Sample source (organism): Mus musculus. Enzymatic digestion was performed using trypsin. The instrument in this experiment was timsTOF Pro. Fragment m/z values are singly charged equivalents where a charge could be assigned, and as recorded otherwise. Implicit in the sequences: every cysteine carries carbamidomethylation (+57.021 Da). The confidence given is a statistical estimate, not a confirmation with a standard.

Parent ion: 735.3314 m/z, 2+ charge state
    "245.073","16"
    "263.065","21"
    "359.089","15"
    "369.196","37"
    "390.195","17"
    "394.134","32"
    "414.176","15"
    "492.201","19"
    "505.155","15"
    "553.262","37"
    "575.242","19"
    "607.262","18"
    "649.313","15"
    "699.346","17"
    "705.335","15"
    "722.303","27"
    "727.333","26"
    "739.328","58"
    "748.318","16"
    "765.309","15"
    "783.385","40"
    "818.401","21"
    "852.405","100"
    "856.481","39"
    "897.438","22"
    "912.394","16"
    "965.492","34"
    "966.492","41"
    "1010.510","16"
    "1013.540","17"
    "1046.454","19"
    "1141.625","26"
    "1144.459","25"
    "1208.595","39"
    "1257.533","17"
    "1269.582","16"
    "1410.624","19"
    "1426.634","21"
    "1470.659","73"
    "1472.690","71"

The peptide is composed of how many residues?
Residue count: 12.

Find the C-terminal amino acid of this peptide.
K = lysine.

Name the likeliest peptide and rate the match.
- DM[Oxidation]NQILDAYENK	99%

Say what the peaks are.
263.065	b2
390.195	y3
553.262	y4
607.262	y5-NH3
722.303	y6-NH3
739.328	y6
852.405	y7
965.492	y8
966.492	y8+i

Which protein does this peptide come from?
Tryptophan--tRNA ligase, cytoplasmic (Wars1, P32921), residues 146 to 157.

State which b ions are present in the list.
b2.

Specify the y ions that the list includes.
y3, y4, y6, y7 and y8.